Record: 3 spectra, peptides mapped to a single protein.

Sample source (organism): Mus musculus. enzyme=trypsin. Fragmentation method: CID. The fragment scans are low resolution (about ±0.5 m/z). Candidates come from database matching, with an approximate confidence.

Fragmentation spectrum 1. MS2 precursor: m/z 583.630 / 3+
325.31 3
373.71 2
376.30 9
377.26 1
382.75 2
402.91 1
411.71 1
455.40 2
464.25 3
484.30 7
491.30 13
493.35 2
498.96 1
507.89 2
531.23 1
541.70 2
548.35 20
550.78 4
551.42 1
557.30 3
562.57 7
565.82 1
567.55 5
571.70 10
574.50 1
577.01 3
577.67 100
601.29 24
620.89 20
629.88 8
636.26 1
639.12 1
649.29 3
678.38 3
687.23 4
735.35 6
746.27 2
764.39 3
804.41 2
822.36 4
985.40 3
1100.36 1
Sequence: [TMT6plex]-QYDVSYDTGDK[TMT6plex]
Confidence: confident
Other contenders: none in contention
Fragment assignments: 577.67: precursor-18^3+, 601.29: b8^2+, 620.89: b9-18^2+, 548.35: y3, 491.30: y2, 376.30: y1, 629.88: b9^2+, 484.30: b6-18^2+, 735.35: b4, 822.36: b5, 550.78: b7^2+, 764.39: y5, 678.38: b10-18^2+, 985.40: b6, 557.30: y8^2+, 464.25: y6^2+, 649.29: y4, 325.31: y4^2+, 373.71: y5-18^2+, 377.26: y1 isotope

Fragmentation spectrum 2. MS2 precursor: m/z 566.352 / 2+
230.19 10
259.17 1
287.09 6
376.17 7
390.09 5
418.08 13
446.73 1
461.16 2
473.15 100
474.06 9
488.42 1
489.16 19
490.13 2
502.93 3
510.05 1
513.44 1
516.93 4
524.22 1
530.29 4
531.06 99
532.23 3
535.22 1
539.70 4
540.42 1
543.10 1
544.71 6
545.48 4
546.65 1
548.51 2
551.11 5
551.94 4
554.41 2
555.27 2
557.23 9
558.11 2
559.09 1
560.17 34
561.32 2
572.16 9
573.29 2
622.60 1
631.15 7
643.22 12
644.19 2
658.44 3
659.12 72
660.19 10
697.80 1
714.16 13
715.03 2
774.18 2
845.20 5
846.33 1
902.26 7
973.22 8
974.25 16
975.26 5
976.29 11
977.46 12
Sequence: [TMT6plex]-GMAAVPK[TMT6plex]
Confidence: confident
Other contenders: none in contention
Fragment assignments: 473.15: y2, 659.12: b5, 560.17: b4, 489.16: b3, 418.08: b2, 714.16: y5, 643.22: y4, 660.19: b5 isotope, 572.16: y3, 474.06: y2 isotope, 557.23: precursor-18^2+, 376.17: y1, 287.09: b1, 390.09: a2, 461.16: a3, 715.03: y5 isotope, 561.32: b4 isotope, 490.13: b3 isotope, 573.29: y3 isotope, 644.19: y4 isotope

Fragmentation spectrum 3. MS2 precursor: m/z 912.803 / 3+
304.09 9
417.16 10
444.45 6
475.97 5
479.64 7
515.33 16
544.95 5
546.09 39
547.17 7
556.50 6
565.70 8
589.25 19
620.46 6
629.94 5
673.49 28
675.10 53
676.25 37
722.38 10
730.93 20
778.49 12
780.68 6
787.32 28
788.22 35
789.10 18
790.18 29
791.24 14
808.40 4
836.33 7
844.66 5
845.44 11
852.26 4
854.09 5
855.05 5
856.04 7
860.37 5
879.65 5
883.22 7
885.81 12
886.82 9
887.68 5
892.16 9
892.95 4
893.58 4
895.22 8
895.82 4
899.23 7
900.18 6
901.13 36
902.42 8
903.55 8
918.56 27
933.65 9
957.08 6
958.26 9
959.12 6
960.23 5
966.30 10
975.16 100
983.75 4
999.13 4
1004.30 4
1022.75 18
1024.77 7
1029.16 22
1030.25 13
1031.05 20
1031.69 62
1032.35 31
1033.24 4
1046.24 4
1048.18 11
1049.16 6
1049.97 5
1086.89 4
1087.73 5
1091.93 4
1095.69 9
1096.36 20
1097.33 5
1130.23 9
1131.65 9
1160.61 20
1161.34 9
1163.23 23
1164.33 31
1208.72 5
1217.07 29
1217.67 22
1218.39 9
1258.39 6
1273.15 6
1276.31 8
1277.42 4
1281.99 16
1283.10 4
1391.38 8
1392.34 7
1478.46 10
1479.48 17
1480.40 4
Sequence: [TMT6plex]-M[Oxidation]VISNPAATQSDIDFLIEEIER
Confidence: confident
Other contenders: none in contention
Fragment assignments: 975.16: b16^2+, 1031.69: b17^2+, 675.10: y5, 546.09: y4, 901.13: y7, 788.22: y6, 790.18: b5, 1217.07: b20^2+, 673.49: b11^2+, 787.32: b13^2+, 918.56: b15^2+, 1163.23: y9, 1029.16: b8, 1096.36: b18^2+, 730.93: b12^2+ or y12-18^2+, 1160.61: b19^2+, 1031.05: y18^2+, 589.25: b3, 789.10: y6 isotope, 1281.99: b21^2+, 791.24: b5 isotope, 1030.25: b8 isotope, 778.49: b13-18^2+, 1048.18: y8, 417.16: y3, 1478.46: y12, 304.09: y2, 1130.23: b9, 958.26: b7, 565.70: b9^2+, 1276.31: y10, 1391.38: y11, 1392.34: y11 isotope, 547.17: y4 isotope, 883.22: y7-18, 1049.16: y8 isotope, 959.12: b7 isotope, 475.97: b2, 1277.42: y10 isotope

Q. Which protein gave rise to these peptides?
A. Glutamate decarboxylase 1 (Gad1, P48318).

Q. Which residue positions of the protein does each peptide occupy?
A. GMAAVPK (274-280), QYDVSYDTGDK (440-450), MVISNPAATQSDIDFLIEEIER (567-588).

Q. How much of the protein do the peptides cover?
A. Of the 593 residues in the protein, the peptides cover 40, or 7%.